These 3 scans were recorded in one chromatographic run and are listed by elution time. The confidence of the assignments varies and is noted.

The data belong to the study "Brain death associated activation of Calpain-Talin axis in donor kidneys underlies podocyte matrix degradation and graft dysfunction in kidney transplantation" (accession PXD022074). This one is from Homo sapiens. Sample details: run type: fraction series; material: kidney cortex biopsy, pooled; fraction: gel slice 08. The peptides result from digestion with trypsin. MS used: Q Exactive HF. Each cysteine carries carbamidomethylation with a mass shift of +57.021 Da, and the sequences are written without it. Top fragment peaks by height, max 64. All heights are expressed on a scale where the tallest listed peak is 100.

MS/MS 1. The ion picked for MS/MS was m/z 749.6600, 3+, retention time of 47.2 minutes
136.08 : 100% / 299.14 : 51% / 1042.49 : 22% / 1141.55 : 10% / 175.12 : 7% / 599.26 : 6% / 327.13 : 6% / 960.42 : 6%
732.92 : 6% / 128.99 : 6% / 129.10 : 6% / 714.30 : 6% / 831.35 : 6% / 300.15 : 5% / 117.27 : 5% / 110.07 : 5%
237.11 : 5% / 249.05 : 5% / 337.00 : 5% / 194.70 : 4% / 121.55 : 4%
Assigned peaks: no ion series assigned
Proposed peptides: no reliable match

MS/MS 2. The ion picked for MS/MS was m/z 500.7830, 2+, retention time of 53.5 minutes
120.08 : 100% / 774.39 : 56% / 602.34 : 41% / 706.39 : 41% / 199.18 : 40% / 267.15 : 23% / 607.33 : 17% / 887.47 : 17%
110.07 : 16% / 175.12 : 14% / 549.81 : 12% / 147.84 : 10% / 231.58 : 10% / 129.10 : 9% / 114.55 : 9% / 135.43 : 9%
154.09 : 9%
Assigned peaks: 774.39 y6 | 602.34 y4 | 199.18 a2 | 887.47 y7 | 175.12 y1
Proposed peptides:
  LLGDLWQR: 0.90
Modified residues: none
Formula: C46H73N13O12
From protein: Activating signal cointegrator 1 complex subunit 2 (ASCC2, Q9H1I8)

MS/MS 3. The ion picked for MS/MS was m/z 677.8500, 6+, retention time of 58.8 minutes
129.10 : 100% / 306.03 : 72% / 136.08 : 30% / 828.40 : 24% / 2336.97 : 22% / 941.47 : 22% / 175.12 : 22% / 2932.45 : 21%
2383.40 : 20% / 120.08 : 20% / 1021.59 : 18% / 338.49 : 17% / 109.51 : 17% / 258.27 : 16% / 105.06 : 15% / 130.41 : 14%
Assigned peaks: no ion series assigned
Proposed peptides: no confident match